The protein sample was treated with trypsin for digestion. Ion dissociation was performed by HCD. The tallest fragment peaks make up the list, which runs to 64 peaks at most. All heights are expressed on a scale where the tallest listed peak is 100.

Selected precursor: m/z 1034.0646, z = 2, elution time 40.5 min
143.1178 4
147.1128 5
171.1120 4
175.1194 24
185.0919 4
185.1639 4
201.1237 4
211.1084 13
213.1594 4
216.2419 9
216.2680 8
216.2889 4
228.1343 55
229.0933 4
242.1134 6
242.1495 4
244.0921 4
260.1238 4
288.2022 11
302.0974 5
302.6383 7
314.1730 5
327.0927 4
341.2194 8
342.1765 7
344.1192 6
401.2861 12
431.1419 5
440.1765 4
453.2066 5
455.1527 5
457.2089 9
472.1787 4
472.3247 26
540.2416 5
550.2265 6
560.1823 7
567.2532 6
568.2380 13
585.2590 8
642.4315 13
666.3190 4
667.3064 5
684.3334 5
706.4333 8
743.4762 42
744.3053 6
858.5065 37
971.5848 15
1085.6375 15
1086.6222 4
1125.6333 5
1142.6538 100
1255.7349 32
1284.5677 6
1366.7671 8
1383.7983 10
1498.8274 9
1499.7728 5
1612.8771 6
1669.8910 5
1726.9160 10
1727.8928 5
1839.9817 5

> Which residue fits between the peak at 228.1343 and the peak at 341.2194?
The difference is 113.0851, which corresponds to leucine or isoleucine (L/I), residue mass 113.0841.

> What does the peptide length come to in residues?
Residue count: 20.

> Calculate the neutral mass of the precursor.
Mass (neutral) 2066.115 Da, computed as (m/z − 1.00728) × 2.

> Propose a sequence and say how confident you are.
VQLGGNDQIGNIDTGIALIR (confidence 99%)

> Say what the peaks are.
143.1178 (int(LG-CO)), 171.1120 (int(LG)), 175.1194 (y1), 211.1084 (b2-NH3), 228.1343 (b2), 229.0933 (int(GGN)), 242.1495 (int(QL)), 244.0921 (int(DQ)), 288.2022 (y2), 341.2194 (b3), 342.1765 (int(LGGN)), 344.1192 (int(GGND)), 401.2861 (y3), 472.3247 (y4), 642.4315 (y6), 666.3190 (b7-H2O), 667.3064 (b7-NH3), 684.3334 (b7), 743.4762 (y7), 858.5065 (y8), 971.5848 (y9), 1085.6375 (y10), 1125.6333 (y11-NH3), 1142.6538 (y11), 1255.7349 (y12), 1366.7671 (y13-NH3), 1383.7983 (y13), 1498.8274 (y14), 1612.8771 (y15), 1669.8910 (y16), 1726.9160 (y17), 1839.9817 (y18)

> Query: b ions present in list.
b2, b3 and b7.